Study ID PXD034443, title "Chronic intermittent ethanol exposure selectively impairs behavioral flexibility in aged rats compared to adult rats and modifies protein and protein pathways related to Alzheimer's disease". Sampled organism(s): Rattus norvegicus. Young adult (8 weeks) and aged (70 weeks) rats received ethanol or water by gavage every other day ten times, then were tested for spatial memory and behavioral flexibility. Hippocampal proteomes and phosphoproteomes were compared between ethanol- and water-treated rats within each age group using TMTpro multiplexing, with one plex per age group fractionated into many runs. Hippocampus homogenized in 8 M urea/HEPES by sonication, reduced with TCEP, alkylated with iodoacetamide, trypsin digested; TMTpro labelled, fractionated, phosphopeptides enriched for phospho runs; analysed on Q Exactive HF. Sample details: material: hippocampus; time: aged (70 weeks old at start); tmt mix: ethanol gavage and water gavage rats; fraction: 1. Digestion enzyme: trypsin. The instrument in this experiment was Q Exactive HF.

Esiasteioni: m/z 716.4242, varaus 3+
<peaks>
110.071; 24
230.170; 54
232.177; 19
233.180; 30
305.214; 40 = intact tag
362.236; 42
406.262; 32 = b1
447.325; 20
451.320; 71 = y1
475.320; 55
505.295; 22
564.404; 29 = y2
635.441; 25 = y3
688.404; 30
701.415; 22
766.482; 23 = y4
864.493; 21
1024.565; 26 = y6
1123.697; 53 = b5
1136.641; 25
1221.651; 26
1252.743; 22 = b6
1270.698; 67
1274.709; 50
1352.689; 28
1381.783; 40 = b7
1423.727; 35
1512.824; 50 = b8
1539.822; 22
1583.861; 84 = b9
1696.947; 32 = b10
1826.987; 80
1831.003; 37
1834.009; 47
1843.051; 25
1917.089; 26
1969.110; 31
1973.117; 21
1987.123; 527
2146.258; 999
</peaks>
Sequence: [+304.2071]-TEGK[+304.2071]VEEMAIK[+304.2071] (0.99)
Modified residues: a TMTpro tag on the N-terminus, a TMTpro tag on K4 and a TMTpro tag on K11
Calculated monoisotopic mass: 2146.2489 Da
Intensity explained: 18%
Bond coverage: 7 of 10
From protein: Neurofilament medium polypeptide (Nefm, P12839)
Protein's organism: Rattus norvegicus
Precursor neutral mass: 2146.251 Da